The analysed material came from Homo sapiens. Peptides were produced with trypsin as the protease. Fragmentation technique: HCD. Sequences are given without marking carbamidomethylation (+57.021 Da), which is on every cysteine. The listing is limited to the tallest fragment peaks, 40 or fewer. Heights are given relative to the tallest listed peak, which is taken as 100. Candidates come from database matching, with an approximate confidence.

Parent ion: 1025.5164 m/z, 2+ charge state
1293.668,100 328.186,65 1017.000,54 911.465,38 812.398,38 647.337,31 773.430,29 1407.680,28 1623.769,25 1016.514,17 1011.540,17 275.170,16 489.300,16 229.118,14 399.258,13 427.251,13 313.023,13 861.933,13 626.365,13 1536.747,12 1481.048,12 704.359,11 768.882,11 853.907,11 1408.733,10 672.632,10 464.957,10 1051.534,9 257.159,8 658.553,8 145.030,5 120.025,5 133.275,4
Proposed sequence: IDVVSENPGQTHFHTIQK (confidence 99%)
Mods: none
Chemical formula: C90H140N26O29
Calculated mass: 2049.0280 Da
Error: -4.7 ppm
Intensity explained: 82%
Protein match: F-box/LRR-repeat protein 3 (FBXL3, Q9UKT7)
Peaks accounted for:
1293.668,100 [y_11] 328.186,65 [b_3] 1017.000,54 [p-17^2] 911.465,38 [y_16^2] 812.398,38 [y_14^2] 647.337,31 [y_11^2] 773.430,29 [y_6] 1407.680,28 [?] 1623.769,25 [y_14] 1016.514,17 [p-18^2] 1011.540,17 [y_8] 275.170,16 [y_2] 489.300,16 [y_4] 229.118,14 [b_2] 399.258,13 [a_4] 427.251,13 [b_4] 313.023,13 [?] 861.933,13 [y_15^2] 626.365,13 [y_5] 1536.747,12 [y_13] 1481.048,12 [?] 704.359,11 [y_12^2] 768.882,11 [y_13^2] 853.907,11 [?] 1408.733,10 [?] 672.632,10 [?] 464.957,10 [?] 1051.534,9 [?] 257.159,8 [y_2-18] 658.553,8 [?] 145.030,5 [?] 120.025,5 [?] 133.275,4 [?]